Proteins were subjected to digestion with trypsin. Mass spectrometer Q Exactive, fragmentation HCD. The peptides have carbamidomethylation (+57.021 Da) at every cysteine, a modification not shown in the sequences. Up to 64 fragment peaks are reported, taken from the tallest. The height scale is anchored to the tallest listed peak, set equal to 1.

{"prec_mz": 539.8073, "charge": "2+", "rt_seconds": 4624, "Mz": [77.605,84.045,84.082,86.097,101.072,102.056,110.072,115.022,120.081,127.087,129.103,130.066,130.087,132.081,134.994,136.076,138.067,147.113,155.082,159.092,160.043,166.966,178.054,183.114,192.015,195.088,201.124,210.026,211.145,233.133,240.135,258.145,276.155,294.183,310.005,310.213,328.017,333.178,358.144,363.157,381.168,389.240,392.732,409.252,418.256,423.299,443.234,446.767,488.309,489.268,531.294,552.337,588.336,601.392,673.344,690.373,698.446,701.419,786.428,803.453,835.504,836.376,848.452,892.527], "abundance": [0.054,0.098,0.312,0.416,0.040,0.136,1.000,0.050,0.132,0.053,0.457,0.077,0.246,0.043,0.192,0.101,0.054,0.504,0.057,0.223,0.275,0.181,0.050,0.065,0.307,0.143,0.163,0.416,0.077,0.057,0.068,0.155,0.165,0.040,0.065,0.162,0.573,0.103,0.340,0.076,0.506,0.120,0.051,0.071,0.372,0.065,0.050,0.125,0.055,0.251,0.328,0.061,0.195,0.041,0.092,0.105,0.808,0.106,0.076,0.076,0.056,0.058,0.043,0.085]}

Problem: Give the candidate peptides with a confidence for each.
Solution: WGHPLVIEK
Match confidence: 0.99

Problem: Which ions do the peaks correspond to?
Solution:
imm. E-18	84.045
imm. K-17	84.082
imm. L/I	86.097
imm. E	102.056
imm. H	110.072
y1-18	129.103
y1-17	130.087
y1	147.113
imm. W	159.092
internal-GH	195.088
internal-PL	211.145
y2-18	258.145
y2	276.155
internal-PLV	310.213
b3-18	363.157
b3	381.168
y3	389.240
y7-18(2+)	409.252
y7(2+)	418.256
internal-PLVI	423.299
y8(2+)	446.767
y4	488.309
p-17(2+)	531.294
internal-PLVIE	552.337
y5	601.392
b6	690.373
y6	698.446
b7	803.453
y7	835.504
y8	892.527

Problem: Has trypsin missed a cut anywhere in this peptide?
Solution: Zero missed sites.

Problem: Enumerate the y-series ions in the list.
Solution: y1, y2, y3, y4, y5, y6, y7 and y8.

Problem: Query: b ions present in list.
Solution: b3, b6 and b7.

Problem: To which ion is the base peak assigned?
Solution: The peak at m/z 110.072 comes from imm. H, that is, the immonium ion of histidine.